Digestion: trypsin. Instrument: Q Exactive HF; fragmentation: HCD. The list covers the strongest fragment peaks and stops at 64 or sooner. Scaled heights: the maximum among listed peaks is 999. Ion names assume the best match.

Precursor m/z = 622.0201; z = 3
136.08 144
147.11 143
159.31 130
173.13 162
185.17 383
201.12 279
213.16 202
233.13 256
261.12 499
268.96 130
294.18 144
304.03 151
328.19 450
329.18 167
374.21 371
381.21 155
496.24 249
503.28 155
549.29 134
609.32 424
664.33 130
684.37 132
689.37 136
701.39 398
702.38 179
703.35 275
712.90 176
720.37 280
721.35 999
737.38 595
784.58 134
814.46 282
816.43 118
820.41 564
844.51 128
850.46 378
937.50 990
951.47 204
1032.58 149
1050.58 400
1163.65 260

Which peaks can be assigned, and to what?
147.11 is y(1) +K, 294.18 is y(2) +F, 381.21 is y(3) +S, 496.24 is y(4) +D, 609.32 is y(5) +L, 737.38 is y(6) +Q, 850.46 is y(7) +I, 937.50 is y(8) +S, 1050.58 is y(9) +L, 1163.65 is y(10) +L, 213.16 is b(2) +VL, 328.19 is b(3) +D, 701.39 is b(6) +IPY, 814.46 is b(7) +L, 720.37 is y(6)-17, 1032.58 is y(9)-18, 185.17 is a(2), 173.13 is internal-LS-28, 201.12 is internal-LS, 233.13 is internal-PY-28, 261.12 is internal-PY, 329.18 is internal-SIQ, 374.21 is internal-IPY, 136.08 is immonium Y

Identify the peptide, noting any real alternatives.
VLDIPYLLSIQLDSFK 0.99

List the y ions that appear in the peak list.
y1, y2, y3, y4, y5, y6, y7, y8, y9 and y10.